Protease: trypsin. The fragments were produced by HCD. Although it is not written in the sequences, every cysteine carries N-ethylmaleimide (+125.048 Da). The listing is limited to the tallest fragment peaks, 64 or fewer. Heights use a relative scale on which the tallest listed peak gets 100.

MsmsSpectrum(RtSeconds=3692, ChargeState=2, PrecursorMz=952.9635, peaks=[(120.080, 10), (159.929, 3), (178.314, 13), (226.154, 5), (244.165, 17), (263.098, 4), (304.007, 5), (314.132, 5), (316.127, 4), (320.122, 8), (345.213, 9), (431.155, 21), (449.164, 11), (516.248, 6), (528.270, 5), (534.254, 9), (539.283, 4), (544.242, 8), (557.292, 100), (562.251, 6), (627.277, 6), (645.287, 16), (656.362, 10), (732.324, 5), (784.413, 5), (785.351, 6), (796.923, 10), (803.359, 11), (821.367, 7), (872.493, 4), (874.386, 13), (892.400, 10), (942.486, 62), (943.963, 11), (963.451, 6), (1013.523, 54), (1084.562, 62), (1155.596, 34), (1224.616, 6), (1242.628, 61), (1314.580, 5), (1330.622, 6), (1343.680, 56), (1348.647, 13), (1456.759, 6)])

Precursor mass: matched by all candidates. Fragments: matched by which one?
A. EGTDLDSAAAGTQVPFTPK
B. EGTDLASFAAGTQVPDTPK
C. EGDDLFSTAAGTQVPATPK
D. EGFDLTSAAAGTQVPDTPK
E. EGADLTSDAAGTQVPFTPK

D (EGFDLTSAAAGTQVPDTPK). A count of matched b and y ions gives 2 for A, 12 for B, 2 for C, 18 for D and 2 for E.

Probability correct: 99%
Assignments:
ion	m/z
Imm-F	120.080
y2-H2O	226.154
y2	244.165
int PDT	314.132
b3-H2O	316.127
int GFD	320.122
y3	345.213
b4-H2O	431.155
b4	449.164
a5	534.254
y5-H2O	539.283
b5-H2O	544.242
y5	557.292
b5	562.251
b6-H2O	645.287
y6	656.362
b7-H2O	732.324
y7	784.413
b8-H2O	803.359
b8	821.367
b9-H2O	874.386
b9	892.400
y9	942.486
p-H2O++	943.963
b10	963.451
y10	1013.523
y11	1084.562
y12	1155.596
y13-H2O	1224.616
y13	1242.628
b14-H2O	1330.622
y14	1343.680
b14	1348.647
y15	1456.759